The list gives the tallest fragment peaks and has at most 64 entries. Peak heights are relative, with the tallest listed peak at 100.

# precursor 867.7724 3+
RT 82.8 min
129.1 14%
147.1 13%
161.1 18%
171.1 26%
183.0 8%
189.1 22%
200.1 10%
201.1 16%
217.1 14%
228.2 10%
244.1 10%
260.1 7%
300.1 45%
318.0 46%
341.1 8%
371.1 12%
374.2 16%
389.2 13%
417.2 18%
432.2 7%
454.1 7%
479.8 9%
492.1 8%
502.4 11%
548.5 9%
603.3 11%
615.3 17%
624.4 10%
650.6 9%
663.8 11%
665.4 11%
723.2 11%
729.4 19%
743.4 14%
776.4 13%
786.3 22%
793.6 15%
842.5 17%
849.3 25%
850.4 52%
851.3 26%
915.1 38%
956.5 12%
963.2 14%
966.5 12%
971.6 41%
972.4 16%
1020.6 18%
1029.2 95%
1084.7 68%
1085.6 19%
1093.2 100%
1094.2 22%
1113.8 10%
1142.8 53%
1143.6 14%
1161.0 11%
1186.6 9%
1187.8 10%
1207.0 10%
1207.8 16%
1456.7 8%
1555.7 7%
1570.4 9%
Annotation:
y1 +K	147.1
y2 +L	260.1
y3 +N	374.2
y4 +Q	502.4
y5 +L	615.3
y6 +N	729.4
y7 +I	842.5
y12	1456.7
y13²⁺ +E	793.6
y15²⁺ +QD	915.1
y16²⁺ +L	971.6
y17²⁺ +D	1029.2
y18²⁺ +Q	1093.2
y19²⁺ +V	1142.8
y20²⁺ +E	1207.0
b2 +TS	189.1
b3 +E	318.0
b4 +V	417.2
y1-H2O	129.1
b2-H2O	171.1
b3-H2O	300.1
a2	161.1
a4	389.2
Ranking:
1) TSEVQDLQDEVERETINLQNLK (confidence 99%)
PTMs: none
Formula: C108H181N31O43
Precursor mass error: +0.9 ppm
Backbone bonds with an ion: 15 of 21
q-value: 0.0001
Measured neutral mass: 2600.295 Da
Stretches of unproven order: T1-S2, Q8-D9, V11-T15

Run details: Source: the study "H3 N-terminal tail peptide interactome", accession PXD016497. Taxonomy: Xenopus laevis. Sample conditions: material: egg extract; extract: biotinylated H3.3 N-terminal tail peptide pull-down, streptavidin beads. Peptides were generated by digestion with trypsin. How were the spectra acquired? On Orbitrap Fusion, using HCD. MS2 resolution: low (0.5 m/z tolerance).